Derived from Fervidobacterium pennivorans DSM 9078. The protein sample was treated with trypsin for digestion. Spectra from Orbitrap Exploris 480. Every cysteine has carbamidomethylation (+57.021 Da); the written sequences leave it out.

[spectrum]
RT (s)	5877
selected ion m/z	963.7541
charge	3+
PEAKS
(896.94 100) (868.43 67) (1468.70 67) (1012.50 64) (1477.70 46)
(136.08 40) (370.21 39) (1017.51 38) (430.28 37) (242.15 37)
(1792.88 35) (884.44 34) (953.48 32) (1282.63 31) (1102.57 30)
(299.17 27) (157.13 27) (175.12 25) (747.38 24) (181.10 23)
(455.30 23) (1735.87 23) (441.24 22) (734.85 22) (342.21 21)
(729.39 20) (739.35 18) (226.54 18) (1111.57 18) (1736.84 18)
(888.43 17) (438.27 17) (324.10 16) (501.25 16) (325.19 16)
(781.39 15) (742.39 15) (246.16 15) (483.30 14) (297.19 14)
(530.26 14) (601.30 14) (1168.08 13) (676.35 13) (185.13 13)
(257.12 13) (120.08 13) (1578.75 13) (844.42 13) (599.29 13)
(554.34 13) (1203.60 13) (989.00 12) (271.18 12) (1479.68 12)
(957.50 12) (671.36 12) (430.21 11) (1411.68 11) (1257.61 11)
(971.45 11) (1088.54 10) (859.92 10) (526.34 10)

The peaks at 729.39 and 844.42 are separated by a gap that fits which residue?
Subtraction gives 115.03, which matches the residue mass of aspartate (D) (115.03).

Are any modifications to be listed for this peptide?
Negative.

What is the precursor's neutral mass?
Taking the proton mass 1.00728 off the m/z and then multiplying by 3 gives 2888.240 Da.

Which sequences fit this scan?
{"YCSFFGWAEYTPYEMIDKAPEER": "very strong"}

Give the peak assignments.
y1 175.12
y4 530.26
y5 601.30
y6 729.39
y7 844.42
y8 957.50
y9 1088.54
y12 1477.70
y12^2 739.35
y13 1578.75
y16^2 971.45
b2 324.10
imm(F) 120.08
imm(Y) 136.08
Likely co-fragmented peptide: AIGAGLAMGIGAIGPGIGEGNVGAHAMDAIAR (3+), giving b2 185.13, b3 242.15, y2 246.16, b5 370.21, y4 430.28, y6 676.35, b9 742.39, y7 747.38, y8 884.44, y10 1012.50, y11 1111.57, y13 1282.63, y14 1411.68, y15 1468.70, y19 1792.88